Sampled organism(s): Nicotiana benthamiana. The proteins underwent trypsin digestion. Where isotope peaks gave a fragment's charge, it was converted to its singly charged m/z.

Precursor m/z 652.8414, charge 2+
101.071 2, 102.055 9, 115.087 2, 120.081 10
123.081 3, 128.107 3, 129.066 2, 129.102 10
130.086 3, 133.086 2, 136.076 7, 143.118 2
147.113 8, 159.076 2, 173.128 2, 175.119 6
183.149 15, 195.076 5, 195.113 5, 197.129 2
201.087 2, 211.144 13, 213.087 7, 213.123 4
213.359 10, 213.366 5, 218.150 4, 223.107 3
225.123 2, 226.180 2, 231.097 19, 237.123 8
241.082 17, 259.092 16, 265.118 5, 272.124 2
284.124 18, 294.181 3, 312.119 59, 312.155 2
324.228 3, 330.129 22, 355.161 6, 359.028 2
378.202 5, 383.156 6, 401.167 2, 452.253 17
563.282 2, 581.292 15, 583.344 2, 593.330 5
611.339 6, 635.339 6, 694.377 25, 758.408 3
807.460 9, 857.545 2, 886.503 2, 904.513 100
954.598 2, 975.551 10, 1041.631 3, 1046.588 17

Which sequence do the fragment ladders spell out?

Precursor m/z = 652.8414, charge = 2+, neutral mass = 1303.668 Da.

y series from the C-terminal end, starting value H2O + H+ (19.018):
y1 147.113: +128.095 = K
y2 294.181: +147.068 = F
y4 452.253: +158.072 = tentatively A + S, or G + T, order unknown
y5 581.292: +129.039 = E
y6 694.377: +113.085 = L/I
y7 807.460: +113.083 = L/I
y8 904.513: +97.053 = P
y9 975.551: +71.038 = A
y10 1046.588: +71.037 = A
Subtracting the last y ion from MH+: 258.09 = maybe E + E

b ions in order from the N-terminus, measured from a proton (1.007):
b2 259.092: +258.085 = maybe E + E
b3 330.129: +71.037 = A
b4 401.167: +71.038 = A

So far the sequence reads [258.085]AAPLLE[158.072]FK, with masses in place of the unread parts. Mass does not tell L from I, so L stands for either.

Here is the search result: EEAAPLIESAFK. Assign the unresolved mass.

258.085 = EE (calculated 258.085)
158.072 = SA (calculated 158.069)
Total: 1303.666 Da calculated, 1303.668 Da from the precursor.

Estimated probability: 99%
Peaks accounted for: 102.055 a1, 120.081 imm. F, 129.102 y1-H2O, 130.086 y1-NH3, 147.113 y1, 159.076 int. SA, 183.149 int. PL-CO, 201.087 int. EA, 211.144 int. PL, 231.097 a2, 241.082 b2-H2O, 259.092 b2, 272.124 int. EAA, 294.181 y2, 312.119 b3-H2O, 324.228 int. PLI, 330.129 b3, 383.156 b4-H2O, 401.167 b4, 452.253 y4, 563.282 y5-H2O, 581.292 y5, 611.339 int. PLIESA, 694.377 y6, 807.460 y7, 886.503 y8-H2O, 904.513 y8, 975.551 y9, 1046.588 y10